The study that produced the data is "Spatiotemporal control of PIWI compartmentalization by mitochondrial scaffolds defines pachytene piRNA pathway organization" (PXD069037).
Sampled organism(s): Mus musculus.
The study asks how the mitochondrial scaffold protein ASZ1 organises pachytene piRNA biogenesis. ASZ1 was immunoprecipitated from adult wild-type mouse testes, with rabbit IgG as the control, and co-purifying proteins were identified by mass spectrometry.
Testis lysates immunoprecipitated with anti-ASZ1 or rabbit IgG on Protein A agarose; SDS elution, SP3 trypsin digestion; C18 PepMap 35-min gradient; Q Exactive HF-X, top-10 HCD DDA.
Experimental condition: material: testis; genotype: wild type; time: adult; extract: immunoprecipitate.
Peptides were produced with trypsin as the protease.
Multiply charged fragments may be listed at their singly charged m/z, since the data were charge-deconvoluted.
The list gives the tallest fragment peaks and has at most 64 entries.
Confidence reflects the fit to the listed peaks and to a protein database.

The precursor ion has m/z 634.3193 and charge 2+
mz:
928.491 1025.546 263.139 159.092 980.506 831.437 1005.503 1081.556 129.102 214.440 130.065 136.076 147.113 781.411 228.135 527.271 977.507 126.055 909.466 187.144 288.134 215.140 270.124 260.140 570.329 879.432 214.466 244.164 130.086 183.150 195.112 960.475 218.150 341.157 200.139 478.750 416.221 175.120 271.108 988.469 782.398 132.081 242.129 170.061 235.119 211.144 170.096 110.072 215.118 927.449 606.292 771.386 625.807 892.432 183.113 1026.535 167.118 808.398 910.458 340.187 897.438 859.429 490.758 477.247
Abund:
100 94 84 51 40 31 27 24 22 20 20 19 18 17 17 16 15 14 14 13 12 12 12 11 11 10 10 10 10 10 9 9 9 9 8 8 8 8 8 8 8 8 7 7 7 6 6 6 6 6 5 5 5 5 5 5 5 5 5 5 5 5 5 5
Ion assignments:
y2: 263.139
y7: 781.411
y8: 909.466
y9: 980.506
y9 2+: 490.758
y10: 1081.556
b2: 288.134
b7: 771.386
b9: 1005.503
y8-NH3: 892.432
b2-H2O: 270.124
b3-H2O: 341.157
b9-NH3: 988.469
a2: 260.140
a9: 977.507
precursor-NH3 2+: 625.807
immonium H: 110.072
immonium W: 159.092
Peptide candidates:
- WTAQGARPHPF [99%]
PTMs: none
Formula: C59H82N18O14
Calculated mass: 1266.6258 Da
Precursor error: -1.4 ppm
Bonds covered: 6 of 10
Species: Mus musculus
Neutral mass: 1266.624 Da
Peptide ends: one end was not made by the enzyme
Stretches of unproven order: G5-R7, P8-H9, P10-F11